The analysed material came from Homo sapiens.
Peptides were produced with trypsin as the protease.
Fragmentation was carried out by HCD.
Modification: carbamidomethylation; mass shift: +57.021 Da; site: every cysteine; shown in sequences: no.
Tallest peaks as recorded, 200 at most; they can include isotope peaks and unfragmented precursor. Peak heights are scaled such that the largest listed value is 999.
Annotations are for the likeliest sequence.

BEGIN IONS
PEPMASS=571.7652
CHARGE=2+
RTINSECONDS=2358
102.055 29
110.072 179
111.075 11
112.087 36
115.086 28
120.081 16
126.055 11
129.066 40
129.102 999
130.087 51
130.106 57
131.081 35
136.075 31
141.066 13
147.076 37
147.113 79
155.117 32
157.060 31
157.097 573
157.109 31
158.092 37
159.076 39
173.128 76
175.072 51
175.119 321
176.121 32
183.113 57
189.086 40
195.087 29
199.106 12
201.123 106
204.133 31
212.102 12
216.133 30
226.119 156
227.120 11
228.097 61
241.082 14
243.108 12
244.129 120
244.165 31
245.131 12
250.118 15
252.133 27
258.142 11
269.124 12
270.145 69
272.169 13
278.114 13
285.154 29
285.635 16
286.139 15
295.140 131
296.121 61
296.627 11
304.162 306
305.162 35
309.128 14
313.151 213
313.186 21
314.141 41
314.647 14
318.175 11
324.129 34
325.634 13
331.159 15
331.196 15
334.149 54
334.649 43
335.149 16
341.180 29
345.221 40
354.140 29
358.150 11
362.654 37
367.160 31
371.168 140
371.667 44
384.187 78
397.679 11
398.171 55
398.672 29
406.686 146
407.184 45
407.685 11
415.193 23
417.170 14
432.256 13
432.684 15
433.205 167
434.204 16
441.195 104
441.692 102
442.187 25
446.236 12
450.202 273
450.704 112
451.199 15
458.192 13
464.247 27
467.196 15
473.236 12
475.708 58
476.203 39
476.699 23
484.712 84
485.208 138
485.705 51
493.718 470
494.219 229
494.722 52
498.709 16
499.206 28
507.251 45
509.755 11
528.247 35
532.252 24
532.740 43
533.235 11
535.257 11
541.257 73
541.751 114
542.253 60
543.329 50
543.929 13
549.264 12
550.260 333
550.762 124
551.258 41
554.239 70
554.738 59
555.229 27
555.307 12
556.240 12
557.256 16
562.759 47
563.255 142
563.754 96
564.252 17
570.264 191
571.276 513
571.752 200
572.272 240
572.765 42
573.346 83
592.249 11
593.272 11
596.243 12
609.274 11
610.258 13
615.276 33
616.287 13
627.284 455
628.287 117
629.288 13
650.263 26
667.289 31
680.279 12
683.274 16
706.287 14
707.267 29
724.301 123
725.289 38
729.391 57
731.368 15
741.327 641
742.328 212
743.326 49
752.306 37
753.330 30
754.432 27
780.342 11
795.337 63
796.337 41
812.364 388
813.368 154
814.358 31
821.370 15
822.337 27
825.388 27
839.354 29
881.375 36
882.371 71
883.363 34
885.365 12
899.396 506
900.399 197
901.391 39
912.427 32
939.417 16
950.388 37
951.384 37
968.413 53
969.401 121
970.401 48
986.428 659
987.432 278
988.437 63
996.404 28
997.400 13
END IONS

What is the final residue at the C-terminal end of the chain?
R = arginine.

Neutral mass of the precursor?
M = (m/z − 1.00728) × 2 = 1141.516 Da.

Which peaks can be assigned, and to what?
y1 175.119 | y2 304.162 | y3 433.205 | y5 627.284 | y6 741.327 | y6^2 371.168 | y7 812.364 | y7^2 406.686 | y8 899.396 | y8^2 450.202 | y9 986.428 | y9^2 493.718 | b1 157.097 | b2 244.129 | b3 331.159 | b9 968.413 | b9^2 484.712 | y1-H2O 157.109 | y1-NH3 158.092 | y3-H2O 415.193 | y5-H2O 609.274 | y5-NH3 610.258 | y6-NH3 724.301 | y6-NH3^2 362.654 | y7-NH3 795.337 | y7-H2O^2 397.679 | y7-NH3^2 398.171 | y8-NH3 882.371 | y8-H2O^2 441.195 | y8-NH3^2 441.692 | y9-NH3 969.401 | y9-NH3^2 485.208 | b2-H2O 226.119 | b3-H2O 313.151 | b4-H2O 384.187 | b6-NH3 556.240 | b8-NH3 822.337 | b9-H2O 950.388 | b9-NH3 951.384 | a1 129.102 | a2 216.133 | parent-H2O^2 562.759 | parent-NH3^2 563.255 | int SA-CO 131.081 | int SA-H2O 141.066 | int SS-CO 147.076 | int SS-H2O 157.060 | int SA 159.076 | int SS 175.072 | int GH 195.087 | int ANG 243.108 | int GHE 324.129 | immonium E 102.055 | immonium H 110.072 | immonium R-NH3 112.087 | immonium H 13C 111.075 | a1 13C 130.106 | y1 13C 176.121 | b2-H2O 13C 227.120 | b2 13C 245.131 | y2 13C 305.162 | y6^2 13C 371.667 | y7-NH3^2 13C 398.672 | y7^2 13C 407.184 | y7^2 13C2 407.685 | y3 13C 434.204 | y8^2 13C 450.704 | y9^2 13C 494.219 | y9^2 13C2 494.722 | parent-NH3^2 13C 563.754 | parent-NH3^2 13C2 564.252 | y5 13C 628.287 | y5 13C2 629.288 | y6 13C 742.328 | y6 13C2 743.326 | y7-NH3 13C 796.337 | y7 13C 813.368 | y8 13C 900.399 | y9-NH3 13C 970.401 | y9 13C 987.432 | y9 13C2 988.437

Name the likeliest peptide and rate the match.
[Carbamyl]-LSSANGHEER (99%)

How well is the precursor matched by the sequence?
Using the theoretical m/z of 571.7629, one obtains an error of +4.1 ppm.

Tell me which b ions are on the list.
b1, b2, b3 and b9.

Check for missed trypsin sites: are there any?
No missed sites.